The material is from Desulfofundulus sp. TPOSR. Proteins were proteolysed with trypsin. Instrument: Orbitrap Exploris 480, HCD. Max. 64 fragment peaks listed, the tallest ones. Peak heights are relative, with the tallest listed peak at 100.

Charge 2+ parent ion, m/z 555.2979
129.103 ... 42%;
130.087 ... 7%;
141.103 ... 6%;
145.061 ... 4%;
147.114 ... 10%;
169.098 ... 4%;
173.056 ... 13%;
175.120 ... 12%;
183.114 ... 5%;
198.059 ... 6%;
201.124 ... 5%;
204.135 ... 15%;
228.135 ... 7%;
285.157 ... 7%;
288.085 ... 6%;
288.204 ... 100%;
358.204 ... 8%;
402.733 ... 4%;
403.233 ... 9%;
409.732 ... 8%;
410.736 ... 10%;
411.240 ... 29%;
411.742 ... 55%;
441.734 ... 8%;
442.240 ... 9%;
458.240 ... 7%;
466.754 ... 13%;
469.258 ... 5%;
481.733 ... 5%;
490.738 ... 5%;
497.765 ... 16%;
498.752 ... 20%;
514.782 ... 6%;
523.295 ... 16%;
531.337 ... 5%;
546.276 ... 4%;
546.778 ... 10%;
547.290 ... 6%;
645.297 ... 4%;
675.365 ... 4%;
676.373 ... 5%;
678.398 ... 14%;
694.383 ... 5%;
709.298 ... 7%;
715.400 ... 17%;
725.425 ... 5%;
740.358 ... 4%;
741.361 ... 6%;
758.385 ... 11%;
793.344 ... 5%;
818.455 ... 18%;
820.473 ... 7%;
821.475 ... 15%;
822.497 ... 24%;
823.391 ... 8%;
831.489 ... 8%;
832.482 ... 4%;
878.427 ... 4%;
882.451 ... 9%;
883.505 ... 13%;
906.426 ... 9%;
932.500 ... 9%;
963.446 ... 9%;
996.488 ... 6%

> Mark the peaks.
175.120 = y(1), 288.204 = y(2), 403.233 = y(3), 678.398 = y(5), 882.451 = y(7), 441.734 = y(7)²⁺, 996.488 = y(8), 498.752 = y(8)²⁺, 228.135 = b(2), 285.157 = b(3), 818.455 = y(7)-CH4SO, 409.732 = y(7)-CH4SO²⁺, 932.500 = y(8)-CH4SO, 466.754 = y(8)-CH4SO²⁺, 758.385 = b(7)-CH4SO, 523.295 = prec-CH4SO²⁺, 546.778 = prec-NH3²⁺

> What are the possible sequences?
INGM(ox)FKDIR (very likely, 90%)

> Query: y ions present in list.
y1, y2, y3, y5, y7 and y8.